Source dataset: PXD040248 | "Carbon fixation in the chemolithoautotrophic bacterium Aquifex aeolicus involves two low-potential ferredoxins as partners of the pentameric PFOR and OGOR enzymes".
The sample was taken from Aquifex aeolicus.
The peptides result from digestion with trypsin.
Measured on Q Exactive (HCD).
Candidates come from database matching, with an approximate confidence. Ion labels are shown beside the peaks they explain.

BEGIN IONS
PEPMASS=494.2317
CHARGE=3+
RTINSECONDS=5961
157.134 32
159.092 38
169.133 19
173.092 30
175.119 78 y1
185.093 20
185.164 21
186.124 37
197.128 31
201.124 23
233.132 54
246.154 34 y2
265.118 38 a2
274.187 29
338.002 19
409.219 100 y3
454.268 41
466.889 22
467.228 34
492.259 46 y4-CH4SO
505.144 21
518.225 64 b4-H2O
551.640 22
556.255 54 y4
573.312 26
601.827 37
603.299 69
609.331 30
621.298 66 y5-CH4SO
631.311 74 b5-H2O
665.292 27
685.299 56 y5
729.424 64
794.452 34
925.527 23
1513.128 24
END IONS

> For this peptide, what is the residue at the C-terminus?
Arginine, R.

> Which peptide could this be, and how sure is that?
- EYKDIFEM[+15.9949]YAR - 99%

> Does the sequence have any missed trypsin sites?
1 found, after K3.

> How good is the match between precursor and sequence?
Error +1.9 ppm vs. calculated m/z 494.2307.

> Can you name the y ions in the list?
y1, y2, y3, y4 and y5.